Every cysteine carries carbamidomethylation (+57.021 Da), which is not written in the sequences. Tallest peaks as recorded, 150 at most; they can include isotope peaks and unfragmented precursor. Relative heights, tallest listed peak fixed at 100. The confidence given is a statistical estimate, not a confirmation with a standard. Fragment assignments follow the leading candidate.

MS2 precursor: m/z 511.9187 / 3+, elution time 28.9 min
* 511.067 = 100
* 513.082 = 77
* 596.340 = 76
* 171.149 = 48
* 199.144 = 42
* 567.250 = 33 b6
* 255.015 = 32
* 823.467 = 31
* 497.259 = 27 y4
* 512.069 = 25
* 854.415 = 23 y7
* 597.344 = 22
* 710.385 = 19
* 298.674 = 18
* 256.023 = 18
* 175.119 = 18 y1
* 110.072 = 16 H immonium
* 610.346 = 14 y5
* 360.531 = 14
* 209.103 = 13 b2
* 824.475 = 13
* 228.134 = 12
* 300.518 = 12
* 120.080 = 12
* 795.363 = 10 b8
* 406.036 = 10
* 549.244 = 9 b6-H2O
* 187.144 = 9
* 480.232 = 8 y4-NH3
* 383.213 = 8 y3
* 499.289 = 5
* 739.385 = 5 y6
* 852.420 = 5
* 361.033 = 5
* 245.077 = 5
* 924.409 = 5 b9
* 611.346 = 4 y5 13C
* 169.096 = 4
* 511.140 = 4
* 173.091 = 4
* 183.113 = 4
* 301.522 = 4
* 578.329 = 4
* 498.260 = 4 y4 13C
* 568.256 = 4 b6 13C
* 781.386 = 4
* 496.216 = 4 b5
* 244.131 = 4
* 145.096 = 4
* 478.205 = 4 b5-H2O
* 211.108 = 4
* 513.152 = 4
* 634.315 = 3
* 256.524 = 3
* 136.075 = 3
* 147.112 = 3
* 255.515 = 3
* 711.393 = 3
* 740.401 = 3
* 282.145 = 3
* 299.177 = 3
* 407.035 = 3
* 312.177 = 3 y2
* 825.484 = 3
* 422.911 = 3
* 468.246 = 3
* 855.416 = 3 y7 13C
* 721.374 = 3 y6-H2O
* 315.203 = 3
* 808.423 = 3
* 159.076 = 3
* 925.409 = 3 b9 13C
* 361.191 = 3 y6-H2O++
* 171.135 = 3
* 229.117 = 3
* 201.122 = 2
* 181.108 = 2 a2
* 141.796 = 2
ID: HAEGTALDELNAHR
Confidence: 99%
Not ruled out: none found
Modifications: none | Chemical formula: C63H100N22O23 | Monoisotopic mass: 1532.7332 Da | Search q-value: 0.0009 | Measured neutral mass: 1532.734 Da | Residues the ladder does not order: H1-A2, E3-T5

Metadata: Experimental condition: organism: Medusavirus; material: purified virus particles; extract: whole virion proteins, tryptic digest; genome: AP018495. Digested with trypsin. Data were collected on Q Exactive Plus.